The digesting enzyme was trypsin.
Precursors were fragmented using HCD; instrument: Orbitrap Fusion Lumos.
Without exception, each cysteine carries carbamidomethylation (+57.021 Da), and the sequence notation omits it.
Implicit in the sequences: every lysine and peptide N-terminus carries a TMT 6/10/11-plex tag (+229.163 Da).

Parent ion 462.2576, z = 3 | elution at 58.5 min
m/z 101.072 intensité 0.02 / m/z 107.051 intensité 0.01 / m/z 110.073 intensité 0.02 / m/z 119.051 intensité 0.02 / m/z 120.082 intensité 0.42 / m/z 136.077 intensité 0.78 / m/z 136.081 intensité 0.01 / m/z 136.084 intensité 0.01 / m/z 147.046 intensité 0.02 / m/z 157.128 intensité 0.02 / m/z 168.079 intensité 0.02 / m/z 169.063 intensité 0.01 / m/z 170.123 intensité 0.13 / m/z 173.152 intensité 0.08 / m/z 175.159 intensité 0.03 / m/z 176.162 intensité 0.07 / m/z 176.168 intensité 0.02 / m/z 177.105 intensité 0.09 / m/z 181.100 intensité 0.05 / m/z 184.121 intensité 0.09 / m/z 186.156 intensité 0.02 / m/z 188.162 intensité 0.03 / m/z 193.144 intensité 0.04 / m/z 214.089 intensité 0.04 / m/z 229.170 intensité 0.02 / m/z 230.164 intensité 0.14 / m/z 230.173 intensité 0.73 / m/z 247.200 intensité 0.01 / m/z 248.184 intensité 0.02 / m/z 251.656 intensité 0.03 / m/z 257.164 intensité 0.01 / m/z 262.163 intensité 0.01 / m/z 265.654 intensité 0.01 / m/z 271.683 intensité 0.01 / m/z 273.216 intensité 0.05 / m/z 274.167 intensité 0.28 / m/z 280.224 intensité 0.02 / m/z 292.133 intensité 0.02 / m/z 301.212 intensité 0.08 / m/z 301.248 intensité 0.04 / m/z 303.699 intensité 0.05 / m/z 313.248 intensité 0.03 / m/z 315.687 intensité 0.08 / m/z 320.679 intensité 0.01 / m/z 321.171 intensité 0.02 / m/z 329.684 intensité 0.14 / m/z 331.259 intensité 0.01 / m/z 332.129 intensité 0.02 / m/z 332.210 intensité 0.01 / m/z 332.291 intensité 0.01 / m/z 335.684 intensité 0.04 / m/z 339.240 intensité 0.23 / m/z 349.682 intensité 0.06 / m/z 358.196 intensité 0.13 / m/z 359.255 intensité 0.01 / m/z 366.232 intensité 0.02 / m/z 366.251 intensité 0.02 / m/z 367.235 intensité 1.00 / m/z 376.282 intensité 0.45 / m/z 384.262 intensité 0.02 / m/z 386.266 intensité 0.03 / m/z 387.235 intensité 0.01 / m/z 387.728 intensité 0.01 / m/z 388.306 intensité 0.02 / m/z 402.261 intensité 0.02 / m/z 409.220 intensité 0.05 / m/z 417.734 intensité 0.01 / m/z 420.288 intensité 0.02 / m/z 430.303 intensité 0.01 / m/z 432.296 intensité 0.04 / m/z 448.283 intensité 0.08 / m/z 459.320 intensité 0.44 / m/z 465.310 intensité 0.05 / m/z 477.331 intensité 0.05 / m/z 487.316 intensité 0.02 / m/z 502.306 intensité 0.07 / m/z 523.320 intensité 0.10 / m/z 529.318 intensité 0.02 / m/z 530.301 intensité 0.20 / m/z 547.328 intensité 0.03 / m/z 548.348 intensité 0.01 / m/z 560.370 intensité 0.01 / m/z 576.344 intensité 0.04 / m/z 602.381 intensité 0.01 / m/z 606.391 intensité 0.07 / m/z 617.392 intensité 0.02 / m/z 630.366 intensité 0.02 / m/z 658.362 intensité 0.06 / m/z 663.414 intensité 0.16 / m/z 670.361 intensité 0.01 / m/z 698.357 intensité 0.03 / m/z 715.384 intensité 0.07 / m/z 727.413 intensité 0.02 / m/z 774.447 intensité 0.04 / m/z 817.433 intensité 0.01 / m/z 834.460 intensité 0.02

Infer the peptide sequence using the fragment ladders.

The precursor's neutral mass is 1383.751 Da, given m/z 462.2576 and charge 3+.

From a start of water plus a proton (19.018), the y ions read from the C-terminal end:
y1 376.282: +357.264 = K(+229.16)
y2 523.320: +147.038 = M(+15.99)
y4 727.413: +204.093 = tentatively F + G, order unknown
Spacing between the final y ion and MH+: 657.35 = a gap that this step does not resolve

b ladder, read from the N-terminal end, beginning with a proton (1.007):
b1 367.235: +366.228 = H with the terminal +229.16
b2 530.301: +163.066 = Y
b3 658.362: +128.061 = Q
b4 715.384: +57.022 = G
Gap between the last b ion and the whole peptide (MH+, less water): 651.36 = a gap that this step does not resolve

The complement of y 523.320 lies 147.06 from b 715.384: F

The spectrum is assigned to HYQGFM(ox)K, calculated mass 1383.737 Da.

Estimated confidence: 98%
Peak labels: b1 367.235, immonium Y 136.077, intact tag 230.173, y1 376.282, y2-CH4SO 459.320, immonium F 120.082, a1 339.240, b2 530.301, y4-CH4SO 663.414, y2-CH4SO(2+) 230.164, b3(2+) 329.684, b4(2+) 358.196, y2 523.320, b1(2+) 184.121, y3-CH4SO 606.391, b4 715.384, a2 502.306, b4-NH3(2+) 349.682, b3 658.362, b4-NH3 698.357, y4 727.413, a3 630.366, b3-NH3(2+) 321.171, immonium H 110.073, internal-YQ 292.133, immonium Q 101.072, y1-NH3 359.255, y2(2+) 262.163, b2(2+) 265.654, b3-H2O(2+) 320.679